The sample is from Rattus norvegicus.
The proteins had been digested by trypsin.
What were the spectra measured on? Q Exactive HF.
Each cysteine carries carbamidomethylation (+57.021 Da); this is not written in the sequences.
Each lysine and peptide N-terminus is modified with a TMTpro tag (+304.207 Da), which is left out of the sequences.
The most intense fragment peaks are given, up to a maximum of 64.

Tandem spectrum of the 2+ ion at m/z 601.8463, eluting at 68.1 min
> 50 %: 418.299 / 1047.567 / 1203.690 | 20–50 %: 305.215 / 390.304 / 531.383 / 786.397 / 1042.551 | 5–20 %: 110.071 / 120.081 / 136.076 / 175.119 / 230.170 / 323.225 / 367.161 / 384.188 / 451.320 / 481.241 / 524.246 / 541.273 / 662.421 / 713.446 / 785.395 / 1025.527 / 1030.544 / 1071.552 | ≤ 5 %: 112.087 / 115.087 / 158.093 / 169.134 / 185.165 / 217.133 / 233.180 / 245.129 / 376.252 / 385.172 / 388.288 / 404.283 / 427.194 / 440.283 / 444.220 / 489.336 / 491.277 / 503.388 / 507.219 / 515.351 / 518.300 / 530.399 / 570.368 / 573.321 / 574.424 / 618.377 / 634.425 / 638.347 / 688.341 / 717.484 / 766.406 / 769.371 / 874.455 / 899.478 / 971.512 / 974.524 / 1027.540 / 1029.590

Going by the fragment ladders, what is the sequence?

Charge 2+ and m/z 601.8463 put the neutral mass of the precursor at 1201.678 Da.

Here is the y series, read from the C-terminus and starting from water plus a proton (19.018):
y1 175.119: +156.101 = R
y(n) 444.220: +269.101 = an unassigned stretch
y(n) 541.273: +97.053 = P
y(n) 688.341: +147.068 = F
y(n) 785.395: +97.054 = P
Delta (MH+ - last y): 417.29 = L/I with the terminal +304.21

b ions in order from the N-terminus, measured from a proton (1.007):
b1 418.299: +417.292 = L/I with the terminal +304.21
b2 515.351: +97.052 = P
b3 662.421: +147.070 = F

What the steps support is LPFP{269.101}R; they leave the rest open. I and L are not distinguished.

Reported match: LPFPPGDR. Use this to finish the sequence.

PGD weighs 269.101, for the gap of 269.101.
Peptide mass: 1201.678 Da (calculated).

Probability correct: 0.99
Peak assignments: 112.087 imm(R-NH3); 120.081 imm(F); 158.093 y1-NH3; 175.119 y1; 305.215 intact tag; 367.161 internal-PPGD; 390.304 a1; 418.299 b1; 427.194 y4-NH3; 444.220 y4; 515.351 b2; 524.246 y5-NH3; 541.273 y5; 634.425 a3; 662.421 b3; 688.341 y6; 785.395 y7